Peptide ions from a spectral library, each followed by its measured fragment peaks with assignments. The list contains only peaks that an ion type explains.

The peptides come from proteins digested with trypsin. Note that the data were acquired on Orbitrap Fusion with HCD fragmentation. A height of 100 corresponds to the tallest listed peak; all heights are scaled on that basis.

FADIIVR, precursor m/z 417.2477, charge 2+
120.081 100 imm(F)
158.093 1 y(1)-NH3
175.119 14 y(1)
185.165 4 internal IV-CO
191.118 33 a(2)
201.123 7 internal DI-CO
213.160 2 internal IV
219.113 11 b(2)
229.118 4 internal DI
257.161 5 y(2)-NH3
274.188 5 y(2)
300.156 2 internal ADI
334.140 9 b(3)
342.203 3 internal DII
370.245 3 y(3)-NH3
387.272 13 y(3)
500.356 22 y(4)
598.357 1 y(5)-NH3
615.383 49 y(5)
686.419 24 y(6)
ID confidence: secure, 99%

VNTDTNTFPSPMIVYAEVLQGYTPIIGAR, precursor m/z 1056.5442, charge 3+
175.117 17 y(1)
201.122 7 internal EV-CO
214.117 7 b(2)
229.116 10 internal EV
235.106 7 internal YA
242.148 12 internal LQ
263.136 12 internal VY
299.169 6 internal LQG
300.153 8 internal AEV
303.175 34 y(3)
315.166 6 b(3)
364.148 16 internal YAE
416.259 14 y(4)
463.215 10 internal VYAE
526.265 6 internal PSPMI
625.332 15 internal PSPMIV
626.394 65 y(6)
727.440 32 y(7)
728.317 8 b(7)-H2O
746.328 12 b(7)
875.383 20 b(8)-H2O
876.373 28 b(8)-NH3
890.503 31 y(8)
893.393 19 b(8)
947.523 100 y(9)
1058.558 13 y(10)-NH3
1075.580 49 y(10)
1188.662 32 y(11)
1287.723 10 y(12)
1416.774 8 y(13)
1418.647 6 b(13)
1419.657 7 b(13) isotope
1517.718 8 b(14)
1518.719 8 b(14) isotope
ID confidence: secure, 99%

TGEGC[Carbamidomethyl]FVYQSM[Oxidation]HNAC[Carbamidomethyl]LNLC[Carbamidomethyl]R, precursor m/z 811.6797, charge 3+
159.076 78 b(2)
175.119 32 y(1)
244.093 27 internal GEG
270.109 23 b(3)-H2O
288.119 58 b(3)
341.219 22 internal LNL
345.141 21 b(4)
562.277 23 y(4)
579.270 26 y(9) 2+
675.361 20 y(5)
906.429 49 y(7)
964.933 100 y(15) 2+
1020.473 86 y(8)
1044.948 34 y(16) 2+
1073.459 95 y(17) 2+
1137.980 22 y(18) 2+
1157.531 65 y(9)
ID confidence: secure, 99%

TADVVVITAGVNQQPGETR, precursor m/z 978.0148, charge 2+
175.119 39 y(1)
199.144 13 internal VV
226.118 14 internal QP
228.134 14 internal AGV
276.167 25 y(2)
283.143 21 internal QPG
288.119 47 b(3)
329.182 12 internal TAGV
359.194 15 a(4)
369.178 21 b(4)-H2O
387.188 52 b(4)
468.246 22 b(5)-H2O
486.256 72 b(5)
542.261 12 y(5)-NH3
559.285 63 y(5)
567.314 13 b(6)-H2O
585.326 21 b(6)
815.401 12 y(7)
929.448 27 y(8)
1028.510 15 y(9)
1085.533 100 y(10)
1156.567 51 y(11)
1257.619 97 y(12)
1370.702 60 y(13)
1469.769 44 y(14)
ID confidence: secure, 99%

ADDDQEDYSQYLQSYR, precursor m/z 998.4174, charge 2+
159.075 22 a(2)
175.117 76 y(1)
187.070 40 b(2)
302.096 36 b(3)
338.179 36 y(2)
373.133 18 internal DQE
399.112 18 b(4)-H2O
417.122 31 b(4)
425.211 100 y(3)
553.269 86 y(4)
666.353 63 y(5)
829.416 46 y(6)
954.379 18 y(15)-NH3 2+
957.469 47 y(7)
1044.504 76 y(8)
1207.566 63 y(9)
1322.593 47 y(10)
1451.634 53 y(11)
ID confidence: secure, 99%